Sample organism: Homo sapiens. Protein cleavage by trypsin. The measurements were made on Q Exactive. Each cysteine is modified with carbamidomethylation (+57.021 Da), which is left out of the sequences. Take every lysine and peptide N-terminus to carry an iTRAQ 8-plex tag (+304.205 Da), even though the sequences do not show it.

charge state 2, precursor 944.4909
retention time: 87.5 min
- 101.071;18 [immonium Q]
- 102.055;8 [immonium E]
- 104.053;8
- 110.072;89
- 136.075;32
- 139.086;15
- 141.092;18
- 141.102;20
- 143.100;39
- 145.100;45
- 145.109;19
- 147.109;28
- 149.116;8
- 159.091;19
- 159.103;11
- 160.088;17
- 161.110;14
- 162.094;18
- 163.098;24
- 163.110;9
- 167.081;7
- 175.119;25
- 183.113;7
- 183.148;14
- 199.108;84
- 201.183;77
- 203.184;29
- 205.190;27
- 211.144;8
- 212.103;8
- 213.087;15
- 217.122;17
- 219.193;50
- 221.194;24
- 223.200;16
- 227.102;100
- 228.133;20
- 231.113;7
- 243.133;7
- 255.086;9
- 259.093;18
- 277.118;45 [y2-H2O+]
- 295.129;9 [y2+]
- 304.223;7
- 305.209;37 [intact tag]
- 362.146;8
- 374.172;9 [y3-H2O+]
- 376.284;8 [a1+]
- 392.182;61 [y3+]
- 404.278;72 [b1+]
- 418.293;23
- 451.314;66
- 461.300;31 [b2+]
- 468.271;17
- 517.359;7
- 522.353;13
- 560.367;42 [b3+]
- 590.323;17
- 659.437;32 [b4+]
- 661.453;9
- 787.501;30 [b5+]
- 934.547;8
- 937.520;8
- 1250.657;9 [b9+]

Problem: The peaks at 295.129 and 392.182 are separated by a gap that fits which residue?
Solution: A gap of 97.053 fits proline (P), residue mass 97.053.

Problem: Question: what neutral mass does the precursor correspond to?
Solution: 1886.967 Da, obtained as 2 × (m/z − 1.00728).

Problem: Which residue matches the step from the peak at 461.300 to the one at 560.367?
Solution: The step is 99.067; valine (V) has residue mass 99.068 and matches it.

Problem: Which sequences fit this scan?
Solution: {"VGVVQFSNDVFPEF": "99%"}

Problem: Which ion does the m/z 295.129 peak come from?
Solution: Ion: y2+. m/z: 295.129. Corresponds to the last 2 residues (EF), charge 1+.

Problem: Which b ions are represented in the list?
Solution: b1, b2, b3, b4, b5 and b9.

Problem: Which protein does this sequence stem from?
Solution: Collagen alpha-3(VI) chain (COL6A3, P12111), residues 1475 to 1488.